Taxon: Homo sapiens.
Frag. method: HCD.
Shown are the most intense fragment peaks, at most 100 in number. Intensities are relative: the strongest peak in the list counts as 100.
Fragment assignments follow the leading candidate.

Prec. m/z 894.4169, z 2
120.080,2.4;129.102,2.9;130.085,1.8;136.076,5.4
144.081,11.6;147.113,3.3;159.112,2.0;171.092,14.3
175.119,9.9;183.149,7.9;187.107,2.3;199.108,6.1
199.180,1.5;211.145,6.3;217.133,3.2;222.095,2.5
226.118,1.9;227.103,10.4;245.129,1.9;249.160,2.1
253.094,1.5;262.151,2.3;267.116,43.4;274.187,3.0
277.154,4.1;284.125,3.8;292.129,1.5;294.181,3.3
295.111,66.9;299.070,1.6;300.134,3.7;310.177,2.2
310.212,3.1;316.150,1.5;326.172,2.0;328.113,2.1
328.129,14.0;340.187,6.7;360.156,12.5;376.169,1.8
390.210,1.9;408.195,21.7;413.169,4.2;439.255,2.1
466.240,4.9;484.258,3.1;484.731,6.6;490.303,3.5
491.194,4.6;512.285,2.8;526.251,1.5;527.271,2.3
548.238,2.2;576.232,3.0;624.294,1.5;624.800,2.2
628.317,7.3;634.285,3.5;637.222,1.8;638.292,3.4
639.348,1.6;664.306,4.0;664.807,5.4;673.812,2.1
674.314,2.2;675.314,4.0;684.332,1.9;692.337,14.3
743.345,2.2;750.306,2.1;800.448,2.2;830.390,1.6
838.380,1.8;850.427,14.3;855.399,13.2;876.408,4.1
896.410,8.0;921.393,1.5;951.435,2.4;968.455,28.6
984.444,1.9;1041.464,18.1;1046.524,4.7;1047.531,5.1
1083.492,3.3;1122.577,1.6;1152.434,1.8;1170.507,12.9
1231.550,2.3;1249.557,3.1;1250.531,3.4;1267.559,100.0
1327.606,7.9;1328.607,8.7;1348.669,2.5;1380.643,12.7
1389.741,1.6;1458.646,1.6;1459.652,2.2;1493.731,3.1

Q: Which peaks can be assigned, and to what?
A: 136.076: immonium Y; 175.119: y1+; 183.149: int LP-CO; 199.108: int PQ[+0.9840]-CO; 211.145: int LP; 227.103: int PQ[+0.9840]; 249.160: int YI-CO; 267.116: a2+; 277.154: int YI; 284.125: int PQ[+0.9840]G; 292.129: int YQ; 295.111: b2+; 340.187: int LPQ[+0.9840]; 408.195: b3+; 413.169: int PQ[+0.9840]GE; 466.240: y3+; 576.232: int PQ[+0.9840]GEY; 634.285: y10++; 675.314: y5-NH3+; 692.337: y5+; 838.380: y6-NH3+; 855.399: y6+; 984.444: y7+; 1041.464: y8+; 1170.507: y9+; 1249.557: y10-H2O+; 1250.531: y10-NH3+; 1267.559: y10+; 1380.643: y11+; 1493.731: y12+

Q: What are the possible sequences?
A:
1. MYILPQ[+0.9840]GEYPEYQR 99%

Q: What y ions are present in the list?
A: y1, y3, y5, y6, y7, y8, y9, y10, y11 and y12.